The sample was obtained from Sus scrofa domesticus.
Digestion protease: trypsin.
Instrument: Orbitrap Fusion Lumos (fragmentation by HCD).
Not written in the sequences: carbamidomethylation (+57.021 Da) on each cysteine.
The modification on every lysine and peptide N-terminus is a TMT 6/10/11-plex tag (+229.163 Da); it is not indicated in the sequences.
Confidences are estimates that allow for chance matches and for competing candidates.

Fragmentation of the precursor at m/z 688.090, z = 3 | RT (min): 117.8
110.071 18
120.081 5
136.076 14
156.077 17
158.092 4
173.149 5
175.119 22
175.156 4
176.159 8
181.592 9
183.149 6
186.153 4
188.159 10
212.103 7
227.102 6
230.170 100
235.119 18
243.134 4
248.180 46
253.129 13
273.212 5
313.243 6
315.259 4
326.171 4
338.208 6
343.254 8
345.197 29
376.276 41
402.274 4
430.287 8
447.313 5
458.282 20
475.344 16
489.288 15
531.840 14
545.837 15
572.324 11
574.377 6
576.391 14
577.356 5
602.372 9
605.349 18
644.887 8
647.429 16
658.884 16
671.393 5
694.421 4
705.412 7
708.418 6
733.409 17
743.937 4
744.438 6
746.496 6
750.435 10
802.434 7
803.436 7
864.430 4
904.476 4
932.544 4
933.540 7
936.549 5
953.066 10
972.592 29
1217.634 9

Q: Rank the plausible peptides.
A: DLFQKPEVATVK - 0.99

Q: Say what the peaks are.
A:
376.276: y1 +K
475.344: y2 +V
576.391: y3 +T
647.429: y4 +A
746.496: y5 +V
972.592: y7 +PE
345.197: b1 +D
458.282: b2 +L
605.349: b3 +F
733.409: b4 +Q
545.837: b5^2 +K
658.884: b7^2 +PE
708.418: b8^2 +V
743.937: b9^2 +A
430.287: a2
577.356: a3
705.412: a4
326.171: internal-PEV
120.081: imm F
230.170: whole tag
744.438: b9^2 M+1

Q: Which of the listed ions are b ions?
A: b1, b2, b3, b4, b5, b7, b8 and b9.

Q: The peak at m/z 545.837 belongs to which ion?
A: Peak at m/z 545.837, assigned b5^2: the first 5 residues (DLFQK), charge 2+.

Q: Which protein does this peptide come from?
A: Heat shock 70 kDa protein 12A (HSPA12A, A0A4X1T0J1), residues 516 to 527 (not unique: other genes encoding it, 3).

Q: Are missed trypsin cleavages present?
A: None.